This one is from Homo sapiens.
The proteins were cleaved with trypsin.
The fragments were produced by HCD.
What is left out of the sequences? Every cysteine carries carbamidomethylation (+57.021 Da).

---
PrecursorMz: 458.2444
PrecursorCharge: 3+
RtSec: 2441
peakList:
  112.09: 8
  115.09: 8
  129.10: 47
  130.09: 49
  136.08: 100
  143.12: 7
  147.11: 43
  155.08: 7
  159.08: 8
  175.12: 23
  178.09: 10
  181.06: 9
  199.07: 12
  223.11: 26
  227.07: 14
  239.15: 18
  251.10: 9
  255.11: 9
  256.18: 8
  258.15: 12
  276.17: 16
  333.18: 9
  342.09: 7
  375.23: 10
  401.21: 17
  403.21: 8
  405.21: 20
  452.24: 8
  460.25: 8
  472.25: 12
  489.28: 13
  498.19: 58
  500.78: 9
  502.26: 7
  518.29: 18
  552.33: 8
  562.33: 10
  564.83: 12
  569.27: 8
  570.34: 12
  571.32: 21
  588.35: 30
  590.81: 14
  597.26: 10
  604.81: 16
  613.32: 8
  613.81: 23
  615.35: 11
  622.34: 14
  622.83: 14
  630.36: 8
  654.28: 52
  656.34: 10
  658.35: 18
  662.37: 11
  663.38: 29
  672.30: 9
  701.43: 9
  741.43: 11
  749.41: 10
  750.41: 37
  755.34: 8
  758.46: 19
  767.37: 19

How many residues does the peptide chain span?
12 residues in total.

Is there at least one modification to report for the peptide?
Nope.

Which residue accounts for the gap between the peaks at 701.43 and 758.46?
For a gap of 57.03, the match is glycine (G), with residue mass 57.02.

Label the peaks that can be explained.
* 147.11 = y1 +K
* 333.18 = y3 +GE
* 489.28 = y4 +R
* 588.35 = y5 +V
* 701.43 = y6 +L
* 758.46 = y7 +G
* 564.83 = y10(2+) +DRV
* 622.34 = y11(2+) +D
* 672.30 = b6
* 613.81 = b11(2+)
* 129.10 = y1-H2O
* 130.09 = y1-NH3
* 258.15 = y2-H2O
* 472.25 = y4-NH3
* 570.34 = y5-H2O
* 571.32 = y5-NH3
* 741.43 = y7-NH3
* 227.07 = b2-H2O
* 342.09 = b3-H2O
* 498.19 = b4-H2O
* 597.26 = b5-H2O
* 654.28 = b6-H2O
* 767.37 = b7-H2O
* 604.81 = b11-H2O(2+)
* 452.24 = precursor-H2O(3+)
* 256.18 = int(RV)
* 112.09 = imm. R-NH3

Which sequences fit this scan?
* EDDRVGLVRGEK	99%